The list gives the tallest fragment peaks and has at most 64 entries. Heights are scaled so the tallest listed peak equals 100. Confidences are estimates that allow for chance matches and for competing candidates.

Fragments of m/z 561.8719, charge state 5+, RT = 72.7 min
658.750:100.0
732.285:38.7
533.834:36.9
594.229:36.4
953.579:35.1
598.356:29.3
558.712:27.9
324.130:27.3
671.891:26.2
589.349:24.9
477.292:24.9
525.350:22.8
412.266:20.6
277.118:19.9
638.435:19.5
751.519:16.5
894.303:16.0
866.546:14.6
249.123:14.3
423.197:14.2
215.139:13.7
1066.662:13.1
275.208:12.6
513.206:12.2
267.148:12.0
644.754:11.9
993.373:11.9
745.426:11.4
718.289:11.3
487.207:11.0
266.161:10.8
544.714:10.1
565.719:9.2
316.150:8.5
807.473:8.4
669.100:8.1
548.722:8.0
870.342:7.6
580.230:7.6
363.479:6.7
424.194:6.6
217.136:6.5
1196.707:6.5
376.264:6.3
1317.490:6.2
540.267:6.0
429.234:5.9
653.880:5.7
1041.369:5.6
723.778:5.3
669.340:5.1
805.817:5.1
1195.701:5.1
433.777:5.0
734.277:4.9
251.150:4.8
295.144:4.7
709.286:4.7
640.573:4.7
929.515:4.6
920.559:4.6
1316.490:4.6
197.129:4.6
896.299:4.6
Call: DAHVC[Carbamidomethyl]GRC[Carbamidomethyl]C[Carbamidomethyl]AEFFELSDLLLHKK
Confidence: 0.99
Alternatives: nothing close
Modified residues: carbamidomethylation on C5, carbamidomethylation on C8 and carbamidomethylation on C9; Chemical formula: C121H189N35O36S3; Monoisotopic mass: 2804.3197 Da; Mass error: +1.2 ppm; Cleavages seen: 15 of 22; Source protein: Sal-like protein 1 (SALL1, Q9NSC2); Taxon: Homo sapiens; Neutral mass: 2804.323 Da
Fragment assignments:
658.750: b11++
732.285: b12++
533.834: y9++
594.229: b10++
953.579: y8
598.356: y10++
558.712: b9++
324.130: b3
671.891: y11++
589.349: y10-H2O++
477.292: y8++
525.350: y4
412.266: y3
277.118: EF internal
638.435: y5
751.519: y6
866.546: y7
249.123: EF-CO internal
423.197: b4
1066.662: y9
275.208: y2
267.148: FF-CO internal
745.426: y12++
266.161: HK internal
316.150: LSD internal
870.342: b14++
1196.707: y10 isotope
376.264: y6++
1317.490: b11 isotope
429.234: LSDL internal
805.817: b13++
1195.701: y10
433.777: y7++
251.150: LH internal
295.144: FF internal
1316.490: b11

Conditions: The sample was sourced from Homo sapiens. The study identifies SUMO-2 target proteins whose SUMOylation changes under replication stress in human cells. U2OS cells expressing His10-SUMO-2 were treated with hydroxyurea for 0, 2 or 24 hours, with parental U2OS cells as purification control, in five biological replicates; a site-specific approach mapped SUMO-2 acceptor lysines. Sample details: strain: U2OS; treatment: hydroxyurea; time: 24 h; extract: His10-SUMO-2 conjugate purification (denaturing). The proteins underwent trypsin digestion. Precursors were fragmented using HCD.